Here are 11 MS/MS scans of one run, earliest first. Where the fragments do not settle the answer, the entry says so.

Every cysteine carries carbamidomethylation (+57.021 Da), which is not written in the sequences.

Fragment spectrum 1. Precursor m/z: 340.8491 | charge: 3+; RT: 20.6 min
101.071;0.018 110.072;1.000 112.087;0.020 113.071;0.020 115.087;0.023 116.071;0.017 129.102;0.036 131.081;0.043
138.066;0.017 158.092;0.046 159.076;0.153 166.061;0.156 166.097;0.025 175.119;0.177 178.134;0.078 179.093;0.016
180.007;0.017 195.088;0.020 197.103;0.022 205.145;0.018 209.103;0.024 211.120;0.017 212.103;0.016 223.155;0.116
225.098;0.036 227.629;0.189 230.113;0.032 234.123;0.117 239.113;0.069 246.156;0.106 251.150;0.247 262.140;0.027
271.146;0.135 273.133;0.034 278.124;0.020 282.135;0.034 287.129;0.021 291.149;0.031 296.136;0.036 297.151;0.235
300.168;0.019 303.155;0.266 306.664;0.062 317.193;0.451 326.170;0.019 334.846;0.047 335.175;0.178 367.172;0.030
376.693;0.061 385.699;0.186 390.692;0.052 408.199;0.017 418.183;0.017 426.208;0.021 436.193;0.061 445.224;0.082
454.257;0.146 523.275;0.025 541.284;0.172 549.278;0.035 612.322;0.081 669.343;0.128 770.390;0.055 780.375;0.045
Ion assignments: imm H (110.072) | y3 (317.193) | y9+++ (303.155) | b2 (251.150) | y4++ (227.629) | y8++ (385.699) | y7++ (335.175) | y1 (175.119) | y5 (541.284) | internal-TG (159.076) | y4 (454.257) | y5++ (271.146) | y7 (669.343) | a2 (223.155) | y2 (246.156) | y9-H2O++ (445.224) | y6 (612.322) | internal-HT (239.113) | y6++ (306.664) | y8-H2O++ (376.693) | y8 (770.390) | precursor-H2O+++ (334.846) | y1-NH3 (158.092) | internal-TG-CO (131.081) | internal-SH (225.098) | internal-HTG (296.136) | b6-H2O (549.278) | internal-TGA (230.113) | internal-HTGA (367.172) | y5-H2O++ (262.140) | y5-H2O (523.275) | internal-HA (209.103) | internal-SH-CO (197.103) | internal-HTG-H2O (278.124) | imm R-NH3 (112.087) | y7-H2O++ (326.170) | y3-NH3 (300.168) | internal-HT-CO (211.120) | internal-TGA-H2O (212.103)
Call: LHTGASHAAR
Certainty: 99%
Modified residues: none; Calculated mass: 1019.5261 Da; Species: Homo sapiens; Order not fixed by the main ion series: none

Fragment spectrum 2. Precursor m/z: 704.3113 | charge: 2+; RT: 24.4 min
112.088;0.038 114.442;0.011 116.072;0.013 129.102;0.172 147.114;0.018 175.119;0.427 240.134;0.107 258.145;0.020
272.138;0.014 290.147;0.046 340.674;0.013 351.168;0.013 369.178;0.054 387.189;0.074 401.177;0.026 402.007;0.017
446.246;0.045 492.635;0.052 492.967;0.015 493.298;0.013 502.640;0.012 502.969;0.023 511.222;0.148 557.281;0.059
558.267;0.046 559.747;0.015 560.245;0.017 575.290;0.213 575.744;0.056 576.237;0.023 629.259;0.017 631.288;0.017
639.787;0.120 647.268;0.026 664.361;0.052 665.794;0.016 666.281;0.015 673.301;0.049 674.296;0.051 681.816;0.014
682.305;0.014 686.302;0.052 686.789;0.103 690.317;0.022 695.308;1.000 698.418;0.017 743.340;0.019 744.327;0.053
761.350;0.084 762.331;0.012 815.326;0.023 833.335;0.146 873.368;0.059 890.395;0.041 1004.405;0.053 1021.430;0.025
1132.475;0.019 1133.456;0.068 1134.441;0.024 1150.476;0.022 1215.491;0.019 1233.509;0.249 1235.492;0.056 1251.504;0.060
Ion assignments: precursor-H2O++ (695.308) | y1 (175.119) | b10 (1233.509) | y4 (575.290) | y8++ (511.222) | b7 (833.335) | y10++ (639.787) | b2-H2O (240.134) | y6 (761.350) | b3 (387.189) | y9-NH3 (1133.456) | y4-H2O (557.281) | y7-NH3 (873.368) | y9++ (575.744) | b3-H2O (369.178) | y6-NH3 (744.327) | y8-NH3 (1004.405) | y2 (290.147) | y4-NH3 (558.267) | y3 (446.246) | y7 (890.395) | imm R-NH3 (112.088) | internal-DER (401.177) | b5 (647.268) | y8 (1021.430) | b7-H2O (815.326) | y5 (690.317) | y9 (1150.476) | b2 (258.145) | y6-H2O (743.340) | y9-H2O (1132.475) | b10-H2O (1215.491) | y10-NH3++ (631.288) | b5-H2O (629.259) | b9++ iso1 (560.245) | b9++ (559.747) | y2-H2O (272.138)
Call: EKEMEADERDR
Certainty: 99%
Modified residues: none; Calculated mass: 1406.6096 Da; Species: Homo sapiens; Order not fixed by the main ion series: none

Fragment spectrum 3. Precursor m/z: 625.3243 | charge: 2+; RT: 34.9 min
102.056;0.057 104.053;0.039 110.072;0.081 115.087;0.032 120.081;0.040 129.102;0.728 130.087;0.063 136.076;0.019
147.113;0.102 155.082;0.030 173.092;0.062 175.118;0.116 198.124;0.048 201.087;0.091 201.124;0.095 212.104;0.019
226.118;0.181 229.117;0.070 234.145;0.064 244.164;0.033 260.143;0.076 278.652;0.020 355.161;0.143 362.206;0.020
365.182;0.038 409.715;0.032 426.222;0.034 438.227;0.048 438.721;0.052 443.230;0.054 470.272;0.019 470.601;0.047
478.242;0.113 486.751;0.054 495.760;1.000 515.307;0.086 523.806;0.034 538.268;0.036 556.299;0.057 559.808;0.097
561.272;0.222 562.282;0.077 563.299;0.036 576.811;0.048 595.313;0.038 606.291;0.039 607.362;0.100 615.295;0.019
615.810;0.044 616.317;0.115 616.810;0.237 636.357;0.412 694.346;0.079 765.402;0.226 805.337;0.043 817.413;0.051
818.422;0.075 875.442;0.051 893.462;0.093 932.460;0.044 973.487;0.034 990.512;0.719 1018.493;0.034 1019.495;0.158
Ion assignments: y8++ (495.760) | y8 (990.512) | y5 (636.357) | precursor-NH3++ (616.810) | y6 (765.402) | internal-PQ (226.118) | internal-PQE (355.161) | y1 (175.118) | precursor-H2O++ (616.317) | y9++ (559.808) | y7 (893.462) | imm H (110.072) | b2 (260.143) | imm E (102.056) | y8-H2O++ (486.751) | y7-NH3++ (438.721) | y7-H2O (875.442) | y7-H2O++ (438.227) | internal-PQ-CO (198.124) | imm M (104.053) | b9++ (538.268) | y8-NH3 (973.487) | y3 (426.222)
Call: MKPQEPIHNR
Certainty: 90%
Modified residues: none; Calculated mass: 1248.6397 Da; Species: Homo sapiens; Order not fixed by the main ion series: P6-I7, H8-N9

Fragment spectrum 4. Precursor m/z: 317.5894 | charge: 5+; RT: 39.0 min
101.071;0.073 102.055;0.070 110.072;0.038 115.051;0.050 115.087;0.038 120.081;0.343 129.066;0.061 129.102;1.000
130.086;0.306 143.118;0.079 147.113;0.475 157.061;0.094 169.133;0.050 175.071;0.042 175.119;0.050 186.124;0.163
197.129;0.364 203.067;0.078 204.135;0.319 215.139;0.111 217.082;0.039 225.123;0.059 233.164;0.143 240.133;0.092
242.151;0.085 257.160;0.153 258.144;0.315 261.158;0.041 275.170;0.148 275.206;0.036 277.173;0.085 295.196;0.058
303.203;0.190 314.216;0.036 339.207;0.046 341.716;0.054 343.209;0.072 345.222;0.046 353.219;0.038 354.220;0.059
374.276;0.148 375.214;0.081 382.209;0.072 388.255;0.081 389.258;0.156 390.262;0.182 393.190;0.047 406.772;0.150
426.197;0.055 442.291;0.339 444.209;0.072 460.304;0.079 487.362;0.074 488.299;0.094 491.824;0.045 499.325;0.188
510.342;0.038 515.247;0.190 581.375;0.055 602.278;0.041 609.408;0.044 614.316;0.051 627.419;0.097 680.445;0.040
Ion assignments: y1-H2O (129.102) | y1 (147.113) | y9++ (442.291) | y2 (204.135) | y1-NH3 (130.086) | y3 (303.203) | y5 (499.325) | y2-H2O (186.124) | internal-AGK (257.160) | y8++ (406.772) | y6 (627.419) | internal-AAV (242.151) | b2 (203.067) | internal-DEKA (444.209) | imm E (102.055) | y9+++ (295.196) | y10++ (491.824) | a2 (175.071) | b6 (602.278) | internal-PVVG (353.219) | y6++ (314.216)
Call: SDEKAAVAGKKPVVGK
Certainty: 99%
Modified residues: none; Calculated mass: 1582.9043 Da; Species: Homo sapiens; Order not fixed by the main ion series: S1-D2, E3-A6, G9-K10, P12-V13

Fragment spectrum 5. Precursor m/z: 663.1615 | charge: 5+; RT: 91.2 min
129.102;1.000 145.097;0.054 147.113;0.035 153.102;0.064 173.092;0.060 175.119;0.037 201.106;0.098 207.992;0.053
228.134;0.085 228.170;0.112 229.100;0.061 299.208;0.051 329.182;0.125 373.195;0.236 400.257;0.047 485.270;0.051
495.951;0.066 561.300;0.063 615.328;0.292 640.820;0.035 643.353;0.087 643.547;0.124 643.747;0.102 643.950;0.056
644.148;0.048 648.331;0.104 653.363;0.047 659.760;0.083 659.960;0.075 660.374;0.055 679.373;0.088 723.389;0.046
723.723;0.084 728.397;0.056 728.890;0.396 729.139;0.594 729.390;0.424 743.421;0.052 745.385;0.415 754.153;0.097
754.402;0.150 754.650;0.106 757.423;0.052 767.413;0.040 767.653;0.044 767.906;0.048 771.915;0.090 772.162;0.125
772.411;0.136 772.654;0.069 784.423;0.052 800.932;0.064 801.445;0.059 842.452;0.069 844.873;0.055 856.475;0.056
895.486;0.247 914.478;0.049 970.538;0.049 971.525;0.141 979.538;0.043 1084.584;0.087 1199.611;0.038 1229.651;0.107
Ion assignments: y7 (745.385) | y12++ (615.328) | y25+++ (895.486) | y7++ (373.195) | y27+++ (971.525) | b2 (228.170) | y12 (1229.651) | y6 (648.331) | y13++ (679.373) | precursor-NH3^5 (659.760) | precursor-NH3^5 iso1 (659.960) | y14+++ (495.951) | y15++ (800.932) | y5 (561.300) | b16++ (856.475) | y14++ (743.421) | internal-PTSAK (485.270) | b3 (299.208) | y18-H2O++ (970.538) | y18+++ (653.363) | b4 (400.257) | y18++ (979.538) | y1 (175.119)
Call: VKATPMPSRPSTTPFIDKKPTSAKPSSTTPR
Certainty: 90%
Modified residues: none; Calculated mass: 3310.7707 Da; Species: Homo sapiens; Order not fixed by the main ion series: V1-K2, P5-M6, P7-T13, P14-I16, P20-K24, S27-P30

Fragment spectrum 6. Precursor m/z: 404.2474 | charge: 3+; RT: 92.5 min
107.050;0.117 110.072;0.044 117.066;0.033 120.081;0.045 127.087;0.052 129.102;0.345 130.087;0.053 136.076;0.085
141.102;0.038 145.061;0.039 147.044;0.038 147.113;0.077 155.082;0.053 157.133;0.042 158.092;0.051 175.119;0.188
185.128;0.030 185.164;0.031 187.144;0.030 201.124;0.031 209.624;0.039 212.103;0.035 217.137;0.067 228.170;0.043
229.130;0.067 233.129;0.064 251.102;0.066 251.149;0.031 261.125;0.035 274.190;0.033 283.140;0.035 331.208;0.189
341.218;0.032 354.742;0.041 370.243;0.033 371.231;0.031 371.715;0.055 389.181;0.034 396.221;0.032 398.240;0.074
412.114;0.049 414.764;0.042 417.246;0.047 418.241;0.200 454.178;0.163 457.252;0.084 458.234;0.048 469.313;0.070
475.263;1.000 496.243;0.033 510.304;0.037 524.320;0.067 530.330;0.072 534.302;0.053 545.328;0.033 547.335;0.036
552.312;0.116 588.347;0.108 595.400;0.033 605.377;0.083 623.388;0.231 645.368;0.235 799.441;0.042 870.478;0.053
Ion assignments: y5 (475.263) | y7 (645.368) | b7 (623.388) | y4 (418.241) | y3 (331.208) | y1 (175.119) | y6 (588.347) | y5-H2O (457.252) | b7-H2O (605.377) | precursor-H2O+++ (398.240) | b5 (469.313) | y5-H2O++ (229.130) | y8++ (371.715) | y10 (870.478) | internal-GP (155.082) | internal-GP-CO (127.087) | y1-NH3 (158.092) | y5-NH3 (458.234) | b2 (228.170) | y9 (799.441) | internal-IA-CO (157.133) | internal-GS (145.061) | y4++ (209.624) | internal-AGPG (283.140) | internal-GPG (212.103) | y2 (274.190) | internal-GS-CO (117.066) | internal-KIAG (370.243) | internal-IA (185.128)
Call: VKIAGPGLGSGVR
Certainty: 98%
Modified residues: none; Calculated mass: 1209.7194 Da; Species: Homo sapiens; Order not fixed by the main ion series: V1-K2

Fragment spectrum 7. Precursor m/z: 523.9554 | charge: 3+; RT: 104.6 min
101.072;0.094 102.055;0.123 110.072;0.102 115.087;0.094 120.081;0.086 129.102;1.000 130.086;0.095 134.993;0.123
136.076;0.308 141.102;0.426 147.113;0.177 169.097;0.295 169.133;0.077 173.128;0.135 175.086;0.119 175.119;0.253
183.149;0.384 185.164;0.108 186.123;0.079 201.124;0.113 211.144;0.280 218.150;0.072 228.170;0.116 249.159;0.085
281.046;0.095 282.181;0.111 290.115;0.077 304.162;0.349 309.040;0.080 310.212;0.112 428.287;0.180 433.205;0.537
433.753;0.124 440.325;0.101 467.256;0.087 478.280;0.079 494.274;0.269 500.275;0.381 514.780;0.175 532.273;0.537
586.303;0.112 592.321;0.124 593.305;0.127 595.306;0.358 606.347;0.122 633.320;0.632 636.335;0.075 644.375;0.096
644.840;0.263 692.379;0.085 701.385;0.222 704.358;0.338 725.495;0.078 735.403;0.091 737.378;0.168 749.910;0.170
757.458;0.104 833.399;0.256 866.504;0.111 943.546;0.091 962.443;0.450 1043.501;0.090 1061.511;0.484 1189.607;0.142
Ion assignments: y5 (633.320) | y4 (532.273) | y3 (433.205) | y9 (1061.511) | y8 (962.443) | a2 (141.102) | internal-PL-CO (183.149) | y13+++ (500.275) | y10++ (595.306) | y2 (304.162) | y6 (704.358) | b2 (169.097) | internal-PL (211.144) | y11++ (644.840) | y7 (833.399) | y1 (175.119) | y12++ (701.385) | y13++ (749.910) | y10 (1189.607) | internal-TV-CO (173.128) | b8++ (433.753) | imm E (102.055) | internal-VK (228.170) | internal-TV (201.124) | internal-PLV (310.212) | y10-H2O++ (586.303) | b3 (282.181) | b8 (866.504) | internal-LVKV (440.325) | y9-H2O (1043.501) | y12-H2O++ (692.379)
Call: APLVKVEEATVEER
Certainty: 99%
Modified residues: none; Calculated mass: 1568.8410 Da; Species: Homo sapiens; Order not fixed by the main ion series: none

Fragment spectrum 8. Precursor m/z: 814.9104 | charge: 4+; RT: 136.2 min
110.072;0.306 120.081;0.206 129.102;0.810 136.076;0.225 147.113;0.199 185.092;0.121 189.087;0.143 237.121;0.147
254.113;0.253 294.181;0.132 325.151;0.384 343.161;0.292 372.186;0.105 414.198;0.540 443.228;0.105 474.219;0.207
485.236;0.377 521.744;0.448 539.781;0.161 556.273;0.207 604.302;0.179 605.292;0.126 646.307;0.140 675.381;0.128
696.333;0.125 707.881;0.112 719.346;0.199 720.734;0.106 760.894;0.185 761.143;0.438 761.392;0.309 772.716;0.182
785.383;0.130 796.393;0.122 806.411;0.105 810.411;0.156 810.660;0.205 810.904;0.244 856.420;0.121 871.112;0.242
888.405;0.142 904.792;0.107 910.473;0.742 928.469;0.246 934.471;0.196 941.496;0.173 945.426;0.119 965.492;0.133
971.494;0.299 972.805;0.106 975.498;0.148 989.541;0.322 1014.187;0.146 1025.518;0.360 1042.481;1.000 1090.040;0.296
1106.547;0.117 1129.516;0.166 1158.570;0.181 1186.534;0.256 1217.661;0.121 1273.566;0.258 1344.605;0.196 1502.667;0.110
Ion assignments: y1-H2O (129.102) | y17++ (910.473) | y28++++ iso1 (761.143) | y19++ (1025.518) | y28++++ iso2 (761.392) | imm H (110.072) | y27+++ (971.494) | y20++ (1090.040) | y26+++ (928.469) | precursor-NH3++++ iso1 (810.904) | y24+++ (871.112) | imm Y (136.076) | b4 (474.219) | imm F (120.081) | precursor-NH3++++ (810.660) | y1 (147.113) | b13++ (719.346) | y28++++ (760.894) | y21+++ (772.716) | y21++ (1158.570) | b11++ (604.302) | b9 (941.496) | b10++ (539.781) | precursor-H2O++++ (810.411) | y28+++ (1014.187) | a2 (189.087) | b6 (646.307) | y2 (294.181) | y11-NH3 (1217.661) | y25+++ (904.792) | b7++ (372.186)
Call: SEKEATPVVHETEPESGSQPRPAVLSGYFK
Certainty: 90%
Modified residues: none; Calculated mass: 3255.6048 Da; Species: Homo sapiens; Order not fixed by the main ion series: S1-E2, T12-E13, P14-Y28

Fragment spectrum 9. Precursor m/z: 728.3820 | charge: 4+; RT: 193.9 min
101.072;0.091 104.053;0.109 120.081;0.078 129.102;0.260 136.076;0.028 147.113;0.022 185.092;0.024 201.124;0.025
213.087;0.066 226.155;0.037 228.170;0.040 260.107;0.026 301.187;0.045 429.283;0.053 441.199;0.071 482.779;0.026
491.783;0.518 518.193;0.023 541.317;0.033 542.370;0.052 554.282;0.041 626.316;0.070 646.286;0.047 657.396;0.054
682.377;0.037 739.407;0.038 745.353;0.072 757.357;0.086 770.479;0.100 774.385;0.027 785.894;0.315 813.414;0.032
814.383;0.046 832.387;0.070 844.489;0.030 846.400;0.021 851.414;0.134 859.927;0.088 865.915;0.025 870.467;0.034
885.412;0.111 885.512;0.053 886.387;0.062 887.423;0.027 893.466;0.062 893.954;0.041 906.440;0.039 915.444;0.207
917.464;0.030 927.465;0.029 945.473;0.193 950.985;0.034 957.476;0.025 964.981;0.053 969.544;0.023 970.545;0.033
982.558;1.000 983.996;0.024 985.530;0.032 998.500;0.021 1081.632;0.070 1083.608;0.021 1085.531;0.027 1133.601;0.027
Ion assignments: y9 (982.558) | y9++ (491.783) | b15++ (785.894) | y1-H2O (129.102) | b17++ (915.444) | b9 (945.473) | b16++ (851.414) | imm M (104.053) | y7 (770.479) | imm Q (101.072) | b7 (745.353) | internal-PDLD (441.199) | y10 (1081.632) | internal-PKVEGD (626.316) | b8 (832.387) | internal-PD (213.087) | y6 (657.396) | y8 (885.512) | b18++ (964.981) | y4 (429.283) | y5 (542.370) | b6 (646.286) | b8-H2O (814.383) | y3 (301.187) | internal-PDLDI (554.282) | b2 (228.170) | b17-H2O++ (906.440) | y2-H2O (226.155) | internal-PDLDIK (682.377) | y10++ (541.317) | b9-H2O (927.465) | y9-H2O++ (482.779) | internal-MQ (260.107) | internal-SL (201.124) | internal-PD-CO (185.092) | y1 (147.113)
Call: VKGDMDVSLPKVEGDMQVPDLDIKGPK
Certainty: 99%
Modified residues: none; Calculated mass: 2909.4878 Da; Species: Homo sapiens; Order not fixed by the main ion series: V1-K2, G3-D6, P10-D15, G25-P26

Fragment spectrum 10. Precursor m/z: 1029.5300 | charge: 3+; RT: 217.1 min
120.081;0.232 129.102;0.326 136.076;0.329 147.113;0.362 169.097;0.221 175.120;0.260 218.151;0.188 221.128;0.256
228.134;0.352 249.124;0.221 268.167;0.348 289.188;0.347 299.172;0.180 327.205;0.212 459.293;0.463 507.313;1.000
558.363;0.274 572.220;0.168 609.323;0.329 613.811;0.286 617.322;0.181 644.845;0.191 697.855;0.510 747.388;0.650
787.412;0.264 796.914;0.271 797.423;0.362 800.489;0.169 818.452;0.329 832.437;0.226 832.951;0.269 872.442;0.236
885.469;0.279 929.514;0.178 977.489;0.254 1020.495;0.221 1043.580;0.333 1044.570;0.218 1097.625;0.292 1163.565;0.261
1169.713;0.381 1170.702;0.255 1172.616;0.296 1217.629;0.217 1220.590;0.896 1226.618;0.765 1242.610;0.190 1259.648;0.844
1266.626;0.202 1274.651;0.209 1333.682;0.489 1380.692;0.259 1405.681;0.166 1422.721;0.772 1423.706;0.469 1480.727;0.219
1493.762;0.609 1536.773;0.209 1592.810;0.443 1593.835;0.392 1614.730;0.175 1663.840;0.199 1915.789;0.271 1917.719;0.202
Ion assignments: y12 (1259.648) | y13 (1422.721) | b13 (1226.618) | b16++ (747.388) | b16 (1493.762) | b15++ (697.855) | b27-H2O++ (1333.682) | y5 (459.293) | b17 (1592.810) | y1 (147.113) | b3 (228.134) | internal-PAV (268.167) | y3 (289.188) | y10 (1043.580) | imm Y (136.076) | y1-H2O (129.102) | y11 (1172.616) | b13++ (613.811) | y6 (558.363) | b17++ (796.914) | b18++ (832.437) | internal-PA (169.097) | b4 (327.205) | y12-NH3 (1242.610) | y2 (218.151) | y9 (929.514) | y8 (800.489) | y13-NH3 (1405.681)
Call: AGVVANDAGDRVTPAVVAYSENEEIVGLAAK at M+1
Certainty: 70%
Close rivals: AGVVANDAGDRVTPAVVAYSEN(deam)EEIVGLAAK (15%); none of these (15%)
Species: Homo sapiens

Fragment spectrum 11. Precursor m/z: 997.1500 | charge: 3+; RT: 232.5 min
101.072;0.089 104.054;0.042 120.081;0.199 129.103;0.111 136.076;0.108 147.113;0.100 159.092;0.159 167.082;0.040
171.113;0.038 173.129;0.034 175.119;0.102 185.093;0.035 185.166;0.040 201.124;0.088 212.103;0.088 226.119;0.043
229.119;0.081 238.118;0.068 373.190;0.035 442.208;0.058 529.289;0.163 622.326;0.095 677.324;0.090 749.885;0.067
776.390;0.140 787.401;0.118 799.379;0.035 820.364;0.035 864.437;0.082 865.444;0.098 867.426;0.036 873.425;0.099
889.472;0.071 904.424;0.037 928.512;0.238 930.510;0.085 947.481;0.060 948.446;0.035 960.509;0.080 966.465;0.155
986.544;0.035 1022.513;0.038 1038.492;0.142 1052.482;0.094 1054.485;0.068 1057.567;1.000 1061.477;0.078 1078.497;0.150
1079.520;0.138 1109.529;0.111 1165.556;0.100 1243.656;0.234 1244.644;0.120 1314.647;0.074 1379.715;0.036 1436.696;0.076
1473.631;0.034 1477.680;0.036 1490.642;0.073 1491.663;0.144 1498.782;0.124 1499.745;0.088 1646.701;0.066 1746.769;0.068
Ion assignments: y10 (1057.567) | y11 (1243.656) | imm F (120.081) | y10++ (529.289) | imm W (159.092) | b11 (1078.497) | y7 (776.390) | y14 (1498.782) | y1 (175.119) | y11++ (622.326) | y6 (677.324) | imm Q (101.072) | internal-NP (212.103) | y9 (960.509) | b11-NH3 (1061.477) | b15 (1490.642) | y8 (889.472) | y14++ (749.885) | internal-PSAW (442.208) | internal-PS-H2O (167.082) | b2 (171.113) | b9-H2O (799.379) | internal-PS (185.093) | b15-NH3 (1473.631)
Call: IGPGSGFSNFNPNSNPSAWPALVQEGTSR at M+1
Certainty: 80%
Close rivals: IGPGSGFSNFNPNSN(deam)PSAWPALVQEGTSR (5%); none of these (15%)
Species: Homo sapiens

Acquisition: The sample originates from Homo sapiens. Sample conditions: strain: HCC1937; material: cells; extract: HLA class I bound peptides (immunoprecipitation); method: Q Exactive. Frag. method: HCD.